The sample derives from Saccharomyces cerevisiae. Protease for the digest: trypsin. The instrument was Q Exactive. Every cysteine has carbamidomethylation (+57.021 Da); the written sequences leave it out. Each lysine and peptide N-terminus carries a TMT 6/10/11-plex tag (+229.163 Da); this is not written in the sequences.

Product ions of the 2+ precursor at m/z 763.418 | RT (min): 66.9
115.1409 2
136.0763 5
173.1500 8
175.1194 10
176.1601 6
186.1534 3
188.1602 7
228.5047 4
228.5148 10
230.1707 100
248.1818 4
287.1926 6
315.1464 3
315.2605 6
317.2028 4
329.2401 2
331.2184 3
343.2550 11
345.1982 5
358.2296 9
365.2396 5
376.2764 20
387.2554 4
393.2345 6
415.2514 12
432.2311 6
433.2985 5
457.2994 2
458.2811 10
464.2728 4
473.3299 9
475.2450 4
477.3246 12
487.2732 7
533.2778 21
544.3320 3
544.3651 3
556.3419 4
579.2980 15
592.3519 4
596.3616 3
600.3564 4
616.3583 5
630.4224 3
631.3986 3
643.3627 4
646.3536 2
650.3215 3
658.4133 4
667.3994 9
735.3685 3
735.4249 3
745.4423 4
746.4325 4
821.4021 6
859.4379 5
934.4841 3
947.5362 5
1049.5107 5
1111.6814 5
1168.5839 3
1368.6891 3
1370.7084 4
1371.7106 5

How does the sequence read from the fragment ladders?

The uncharged mass of the precursor at m/z 763.418 (2+) is 1524.821 Da.

y ions, from the C-terminus, starting at water plus a proton (19.018):
y1 376.2764: +357.2586 = K(+229.16)
y2 477.3246: +101.0482 = T
y3 592.3519: +115.0273 = D
y(n) 947.5362: +355.1843 = a stretch that the mass alone does not identify
Gap from the last y ion to MH+: 578.29 = a mass that would fit W + Y, after taking off the terminal +229.16

b series, read from the N-terminus, beginning at a proton (1.007):
b1 393.2345: +392.2272 = Y with the terminal +229.16
b2 464.2728: +71.0383 = A
b3 579.2980: +115.0252 = D
b(n) 821.4021: +242.1041 = a mass that would fit N + Q
b(n) 934.4841: +113.0820 = L/I
b(n) 1049.5107: +115.0266 = D
What is left from the last b ion to MH+ less water: 458.31 = a mass that would fit K(+229.16) + T

Together the steps give YAD{242.1041}LDTK, with each open stretch written as its mass. I and L are not distinguished.

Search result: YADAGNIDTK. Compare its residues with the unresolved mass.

242.1041 = AGN (calculated 242.102)
Calculated mass 1524.819 Da; observed 1524.821 Da.

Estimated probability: 99%
Fragment annotation: Imm-Y 136.0763 | cleaved tag 230.1707 | a1 365.2396 | y1 376.2764 | b1 393.2345 | b2 464.2728 | y2 477.3246 | b3 579.2980 | y3 592.3519 | b6 821.4021 | b7 934.4841 | y7 947.5362 | b8 1049.5107